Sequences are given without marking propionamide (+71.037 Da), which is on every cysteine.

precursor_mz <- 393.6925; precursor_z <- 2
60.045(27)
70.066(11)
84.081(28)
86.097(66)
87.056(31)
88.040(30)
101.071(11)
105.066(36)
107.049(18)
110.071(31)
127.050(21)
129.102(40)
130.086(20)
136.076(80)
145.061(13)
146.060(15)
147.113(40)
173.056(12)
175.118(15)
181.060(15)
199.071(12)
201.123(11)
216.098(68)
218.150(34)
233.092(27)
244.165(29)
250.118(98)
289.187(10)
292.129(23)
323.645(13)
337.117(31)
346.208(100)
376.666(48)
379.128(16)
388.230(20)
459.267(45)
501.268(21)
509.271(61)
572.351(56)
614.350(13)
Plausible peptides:
  NYYGAAK (secure, 99%)
Precursor error: -0.5 ppm | Bonds covered: 5 of 6 | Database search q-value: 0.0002 | Source protein: Dihydropyrimidine dehydrogenase [NADP(+)] (DPYD, Q28007) | Protein's organism: Bos taurus | Measured neutral mass: 785.370 Da | Residues whose order the peaks leave open: N1-Y2
Ions assigned:
Imm-K-NH3: 84.08
a1+: 87.06
y1-H2O+: 129.10
y1-NH3+: 130.09
Imm-Y: 136.08
y1+: 147.11
y2-NH3+: 201.12
y2+: 218.15
a2+: 250.12
y3+: 289.19
int YGA: 292.13
y4+: 346.21
y5+: 509.27

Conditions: Derived from Bos taurus. Cleaved with trypsin. The mass spectrometer was Q Exactive HF.